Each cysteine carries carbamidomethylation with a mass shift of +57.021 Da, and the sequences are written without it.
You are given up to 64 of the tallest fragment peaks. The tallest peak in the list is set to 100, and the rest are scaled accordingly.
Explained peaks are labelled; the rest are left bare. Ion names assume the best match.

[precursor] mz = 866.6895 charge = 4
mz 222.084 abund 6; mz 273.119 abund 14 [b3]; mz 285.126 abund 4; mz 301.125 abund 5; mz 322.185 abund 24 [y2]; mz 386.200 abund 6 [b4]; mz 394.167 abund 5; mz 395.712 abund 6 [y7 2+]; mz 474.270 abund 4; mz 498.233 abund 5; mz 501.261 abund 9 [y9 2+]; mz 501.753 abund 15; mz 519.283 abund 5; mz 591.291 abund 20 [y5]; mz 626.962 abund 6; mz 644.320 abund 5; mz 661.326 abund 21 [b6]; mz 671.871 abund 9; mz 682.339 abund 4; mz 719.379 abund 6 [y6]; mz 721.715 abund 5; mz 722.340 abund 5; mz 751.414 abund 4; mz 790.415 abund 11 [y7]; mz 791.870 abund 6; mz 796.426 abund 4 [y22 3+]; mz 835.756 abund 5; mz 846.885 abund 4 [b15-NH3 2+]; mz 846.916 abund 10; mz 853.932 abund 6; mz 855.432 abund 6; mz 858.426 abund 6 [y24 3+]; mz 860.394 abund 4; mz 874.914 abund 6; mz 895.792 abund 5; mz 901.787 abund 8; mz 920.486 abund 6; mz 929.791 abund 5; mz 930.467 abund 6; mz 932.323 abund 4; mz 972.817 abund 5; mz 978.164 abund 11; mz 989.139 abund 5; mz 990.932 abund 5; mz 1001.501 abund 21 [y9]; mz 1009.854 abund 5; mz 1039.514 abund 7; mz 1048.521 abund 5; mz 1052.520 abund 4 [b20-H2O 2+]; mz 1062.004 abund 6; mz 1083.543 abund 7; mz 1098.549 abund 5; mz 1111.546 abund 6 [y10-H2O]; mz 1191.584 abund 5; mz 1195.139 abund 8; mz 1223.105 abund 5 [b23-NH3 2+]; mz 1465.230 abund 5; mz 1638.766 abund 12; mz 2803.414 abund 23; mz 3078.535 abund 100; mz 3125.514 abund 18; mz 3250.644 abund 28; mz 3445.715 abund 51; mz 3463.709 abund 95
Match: TNGIFQTQADIDNYKNAAGVVIQPNAKPGDFR with an M+1 precursor
Probability: 0.45
Could also be: TNGIFQTQADIDNYKN[Deamidated]AAGVVIQPNAKPGDFR, probability 0.15; TNGIFQTQADIDN[Deamidated]YKNAAGVVIQPNAKPGDFR, probability 0.15; TNGIFQTQ[Deamidated]ADIDNYKNAAGVVIQPNAKPGDFR, probability 0.10; other, probability 0.15
Protein match: TonB-linked outer membrane protein, SusC/RagA family (SAMN05444388_101374, A0A1M5GE35); Protein positions: 830-861; Protein's organism: Flavobacterium johnsoniae

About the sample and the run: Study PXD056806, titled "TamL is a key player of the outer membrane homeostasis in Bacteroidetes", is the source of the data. Origin (species): Flavobacterium johnsoniae. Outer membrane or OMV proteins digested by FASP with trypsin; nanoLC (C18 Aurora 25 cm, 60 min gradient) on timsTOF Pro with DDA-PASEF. Sample conditions: medium: CYE medium. The protein sample was treated with trypsin for digestion. Mass spectrometer: timsTOF Pro.